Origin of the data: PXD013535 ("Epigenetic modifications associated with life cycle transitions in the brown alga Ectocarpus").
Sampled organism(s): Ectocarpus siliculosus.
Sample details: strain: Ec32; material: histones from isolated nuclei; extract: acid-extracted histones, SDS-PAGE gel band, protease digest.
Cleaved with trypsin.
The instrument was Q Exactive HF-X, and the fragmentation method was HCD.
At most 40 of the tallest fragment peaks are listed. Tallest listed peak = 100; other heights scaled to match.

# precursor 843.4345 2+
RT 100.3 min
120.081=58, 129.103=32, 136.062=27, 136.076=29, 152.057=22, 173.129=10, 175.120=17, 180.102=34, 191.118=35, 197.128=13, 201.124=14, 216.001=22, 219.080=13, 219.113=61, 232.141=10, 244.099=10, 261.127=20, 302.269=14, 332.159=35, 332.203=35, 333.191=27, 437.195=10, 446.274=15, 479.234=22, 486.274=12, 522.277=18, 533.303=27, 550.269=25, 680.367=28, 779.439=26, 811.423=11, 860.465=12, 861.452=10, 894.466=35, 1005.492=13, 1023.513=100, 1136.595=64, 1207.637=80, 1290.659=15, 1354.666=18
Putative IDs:
* AFLM(ox)AIEDVFSITGR (confidence 99%)
Mods: oxidation on M4
Theoretical neutral mass: 1684.8494 Da
Precursor error: +3.0 ppm
Backbone bonds with an ion: 13 of 14
Fragment assignments:
y9	1023.51
y11	1207.64
y10	1136.60
b2	219.11
F immonium	120.08
a2	191.12
y8	894.47
b3	332.20
y6	680.37
y5	533.30
y3	333.19
y7	779.44
b5	550.27
b4	479.23
LM(ox) internal	261.13
a5	522.28
y12	1354.67
y1	175.12
y4	446.27
SI internal	201.12
y9-H2O	1005.49
M(ox)A internal	219.08
b5-CH4SO	486.27
y2	232.14
SI-CO internal	173.13